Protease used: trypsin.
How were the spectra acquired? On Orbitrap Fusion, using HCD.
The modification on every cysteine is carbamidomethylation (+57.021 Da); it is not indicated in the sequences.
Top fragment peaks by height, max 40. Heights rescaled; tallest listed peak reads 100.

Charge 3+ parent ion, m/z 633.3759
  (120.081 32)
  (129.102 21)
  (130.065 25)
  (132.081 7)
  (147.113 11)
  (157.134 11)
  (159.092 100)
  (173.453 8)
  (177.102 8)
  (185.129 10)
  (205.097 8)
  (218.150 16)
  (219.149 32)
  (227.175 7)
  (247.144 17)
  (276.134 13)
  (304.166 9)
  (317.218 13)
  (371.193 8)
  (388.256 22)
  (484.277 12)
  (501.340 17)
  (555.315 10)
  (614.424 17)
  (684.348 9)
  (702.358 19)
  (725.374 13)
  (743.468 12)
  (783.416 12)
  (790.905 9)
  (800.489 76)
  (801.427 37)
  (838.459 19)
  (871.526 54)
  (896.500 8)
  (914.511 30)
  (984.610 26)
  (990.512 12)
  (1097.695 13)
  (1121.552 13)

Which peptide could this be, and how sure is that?
FVGVGGQGVILAGEILAVAK
Confidence: almost certain

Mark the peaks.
[(147.113, "y1"), (218.150, "y2"), (317.218, "y3"), (388.256, "y4"), (501.340, "y5"), (614.424, "y6"), (743.468, "y7"), (800.489, "y8"), (871.526, "y9"), (984.610, "y10"), (1097.695, "y11"), (247.144, "b2"), (304.166, "b3"), (702.358, "b8"), (801.427, "b9"), (914.511, "b10"), (129.102, "y1-H2O"), (684.348, "b8-H2O"), (783.416, "b9-H2O"), (896.500, "b10-H2O"), (219.149, "a2"), (157.134, "int LA-CO"), (185.129, "int LA"), (227.175, "int IL"), (371.193, "int LAGE"), (120.081, "immonium F")]
Probable co-eluting peptide: NGVFHVALPTDGWWGFAALMDDDEKIKK [z=5] - b7 725.374, b8 838.459, y8 990.512, y9 1121.552